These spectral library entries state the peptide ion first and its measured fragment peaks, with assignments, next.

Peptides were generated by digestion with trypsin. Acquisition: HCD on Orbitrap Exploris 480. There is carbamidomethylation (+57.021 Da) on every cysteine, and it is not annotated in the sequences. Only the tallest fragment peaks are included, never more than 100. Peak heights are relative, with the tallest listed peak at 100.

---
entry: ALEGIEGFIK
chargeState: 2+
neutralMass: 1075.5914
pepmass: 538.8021
data:
- [120.081, 19, "immonium F"]
- [129.102, 12, "y1-H2O"]
- [130.065, 5]
- [130.086, 7, "y1-NH3"]
- [132.081, 2]
- [136.076, 15]
- [141.103, 2]
- [143.118, 8, "int. GI-CO"]
- [147.113, 16, "y1"]
- [156.081, 2]
- [157.099, 2]
- [157.134, 100, "a2"]
- [159.076, 2, "int. EG-CO"]
- [159.092, 17]
- [169.061, 2, "int. EG-H2O"]
- [169.134, 4]
- [170.060, 10]
- [171.113, 4, "int. GI"]
- [173.129, 2]
- [175.119, 13]
- [183.114, 3]
- [183.150, 8]
- [185.129, 36, "b2"]
- [185.164, 2]
- [187.072, 4, "int. EG"]
- [197.129, 3]
- [199.181, 2]
- [201.124, 3]
- [204.135, 3]
- [209.103, 2]
- [211.143, 5]
- [215.139, 9, "int. LE-CO"]
- [228.959, 2]
- [228.990, 6]
- [233.165, 2]
- [234.124, 2]
- [242.150, 4]
- [243.134, 5, "int. LE"]
- [250.122, 2]
- [254.150, 6]
- [260.107, 3]
- [260.197, 10, "y2"]
- [275.172, 2]
- [277.133, 2]
- [277.167, 2]
- [282.146, 4, "int. LEG-H2O"]
- [291.134, 3]
- [296.197, 3]
- [300.156, 5, "int. LEG"]
- [305.128, 5]
- [310.213, 3]
- [314.169, 2, "b3"]
- [322.154, 8]
- [334.140, 8, "int. EGF"]
- [348.203, 3]
- [363.731, 3]
- [372.224, 4]
- [391.160, 2]
- [402.203, 3]
- [407.266, 4, "y3"]
- [411.191, 2]
- [417.250, 2]
- [419.233, 3]
- [432.242, 2]
- [444.245, 3]
- [447.224, 2, "int. IEGF"]
- [461.285, 2]
- [464.288, 19, "y4"]
- [468.208, 5]
- [476.252, 4]
- [504.246, 5]
- [516.317, 7]
- [541.323, 2]
- [550.299, 2]
- [575.320, 5, "y5-H2O"]
- [589.332, 2]
- [589.851, 3]
- [593.331, 14, "y5"]
- [605.294, 4]
- [615.283, 2]
- [629.397, 4]
- [633.291, 4]
- [642.379, 2]
- [651.345, 6]
- [657.347, 2]
- [679.344, 3]
- [706.410, 4, "y6"]
- [721.350, 3]
- [726.451, 21]
- [763.435, 30, "y7"]
- [794.370, 3]
- [827.453, 3]
- [828.447, 2]
- [871.490, 3]
- [874.469, 11, "y8-H2O"]
- [877.521, 4]
- [891.421, 9]
- [892.477, 37, "y8"]
- [898.486, 2]
- [978.573, 2]
How sure: 99%

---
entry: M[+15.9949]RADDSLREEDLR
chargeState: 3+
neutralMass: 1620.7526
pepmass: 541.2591
data:
- [127.050, 1]
- [129.102, 7]
- [130.086, 1]
- [136.076, 2]
- [143.118, 1]
- [147.113, 4]
- [156.114, 2]
- [158.092, 5, "y1-NH3"]
- [171.113, 2]
- [173.129, 2, "int. SL-CO"]
- [175.119, 15, "y1"]
- [185.165, 1]
- [189.088, 1]
- [201.123, 2, "int. SL"]
- [223.119, 4]
- [226.155, 2]
- [228.969, 2]
- [240.145, 1, "b2-CH4SO"]
- [244.165, 12]
- [253.166, 1]
- [271.175, 4, "y2-NH3"]
- [288.203, 100, "y2"]
- [337.197, 2]
- [365.194, 4]
- [400.698, 2, "y6-NH3++"]
- [403.227, 2, "y3"]
- [426.210, 5, "b4-CH4SO"]
- [428.210, 1]
- [440.186, 2]
- [449.228, 1]
- [454.276, 1]
- [462.260, 1]
- [481.228, 1, "b8++"]
- [484.901, 2]
- [490.205, 3, "b4"]
- [492.246, 2, "y12+++"]
- [498.282, 5]
- [499.563, 1]
- [500.246, 3]
- [500.574, 2]
- [505.250, 2]
- [508.243, 1]
- [509.270, 19, "y8++"]
- [510.917, 19]
- [512.771, 1]
- [513.919, 2]
- [514.260, 5, "y4-H2O"]
- [514.583, 3]
- [519.925, 77, "p-CH4SO+++"]
- [530.239, 1]
- [532.274, 3, "y4"]
- [535.254, 1, "p-H2O+++"]
- [535.584, 2, "p-NH3+++"]
- [536.247, 1]
- [566.784, 5, "y9++"]
- [570.281, 1]
- [576.352, 1]
- [578.275, 4]
- [586.780, 1]
- [599.794, 6]
- [605.234, 8, "b5"]
- [610.267, 2, "b10++"]
- [618.770, 2]
- [622.275, 11]
- [624.294, 3, "y10++"]
- [624.805, 1]
- [626.777, 1]
- [627.278, 3]
- [627.795, 4]
- [628.271, 3, "b6-CH4SO"]
- [631.790, 3]
- [635.786, 65]
- [635.927, 1]
- [643.303, 2, "y5-H2O"]
- [659.275, 2, "b11-NH3++"]
- [659.815, 7, "y11++"]
- [663.389, 3]
- [667.786, 43, "b11++"]
- [678.330, 4]
- [692.254, 3, "b6"]
- [692.828, 1]
- [701.333, 3]
- [710.363, 2]
- [716.355, 2]
- [724.321, 2, "b12++"]
- [726.853, 2]
- [729.348, 1, "y12-NH3++"]
- [730.337, 10]
- [741.346, 1, "b7-CH4SO"]
- [764.369, 1]
- [790.447, 1]
- [791.441, 2]
- [800.395, 4, "y6-NH3"]
- [809.450, 1]
- [837.388, 5]
- [845.362, 5]
- [892.482, 2]
- [960.387, 2]
- [982.435, 1]
- [1031.430, 3]
How sure: 99%

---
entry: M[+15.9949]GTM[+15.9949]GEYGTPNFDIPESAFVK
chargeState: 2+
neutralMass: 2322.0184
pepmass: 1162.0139
data:
- [120.080, 4, "immonium F"]
- [126.055, 3]
- [129.103, 6, "y1-H2O"]
- [129.184, 3]
- [130.086, 4, "y1-NH3"]
- [138.055, 7]
- [141.066, 3, "b2-CH4SO"]
- [147.113, 10, "y1"]
- [151.637, 3]
- [168.065, 3]
- [204.086, 5]
- [205.064, 17, "b2"]
- [212.102, 3, "int. PN"]
- [217.137, 3]
- [227.102, 6, "int. PE"]
- [228.969, 4]
- [246.181, 8, "y2"]
- [288.100, 7, "b3-H2O"]
- [288.202, 7]
- [296.123, 4, "int. PES-H2O"]
- [306.113, 9, "b3"]
- [314.135, 6, "int. PES"]
- [334.106, 7, "int. M[+15.9949]GE"]
- [344.088, 3]
- [367.161, 5]
- [371.136, 3]
- [385.171, 6, "int. PESA"]
- [389.146, 3, "b4-CH4SO"]
- [393.250, 12, "y3"]
- [401.112, 4]
- [435.137, 8, "b4-H2O"]
- [446.171, 4, "b5-CH4SO"]
- [453.147, 6, "b4"]
- [464.287, 7, "y4"]
- [474.200, 11, "int. PNFD"]
- [492.164, 3, "b5-H2O"]
- [504.243, 4]
- [510.166, 3, "b5"]
- [511.220, 4]
- [530.146, 3]
- [532.240, 10, "int. PESAF"]
- [547.216, 3]
- [551.319, 13, "y5"]
- [557.200, 8]
- [575.213, 13, "b6-CH4SO"]
- [587.283, 8, "int. PNFDI"]
- [603.314, 3]
- [611.218, 3, "a6"]
- [621.199, 7, "b6-H2O"]
- [631.312, 9, "int. PESAFV"]
- [637.228, 3]
- [639.210, 9, "b6"]
- [656.258, 3]
- [674.268, 3]
- [680.366, 3, "y6"]
- [720.267, 6]
- [738.275, 8, "b7-CH4SO"]
- [759.416, 3]
- [777.416, 100, "y7"]
- [784.266, 3, "b7-H2O"]
- [785.258, 3]
- [795.303, 5, "b8-CH4SO"]
- [802.274, 5, "b7"]
- [814.347, 3]
- [832.344, 3]
- [860.308, 4]
- [878.335, 9]
- [890.502, 18, "y8"]
- [896.345, 7, "b9-CH4SO"]
- [898.333, 3]
- [942.333, 8, "b9-H2O"]
- [946.453, 3]
- [960.339, 6, "b9"]
- [1005.533, 9, "y9"]
- [1006.534, 9, "y9 isotope"]
- [1119.515, 3]
- [1144.610, 3]
- [1145.593, 5]
- [1152.597, 5, "y10"]
- [1153.603, 7, "y10 isotope"]
- [1154.621, 3]
- [1218.575, 3]
- [1266.634, 3, "y11"]
- [1267.638, 4, "y11 isotope"]
- [1346.675, 4, "y12-NH3"]
- [1363.691, 45, "y12"]
- [1364.691, 74, "y12 isotope"]
- [1464.739, 5, "y13"]
- [1465.726, 11]
- [1483.624, 3]
- [1504.747, 5]
- [1521.761, 12, "y14"]
- [1522.759, 27]
- [1529.612, 3]
- [1547.628, 4]
- [1684.864, 7]
- [1685.829, 19]
- [1686.812, 11]
- [1687.794, 3]
- [1871.890, 8]
How sure: 99%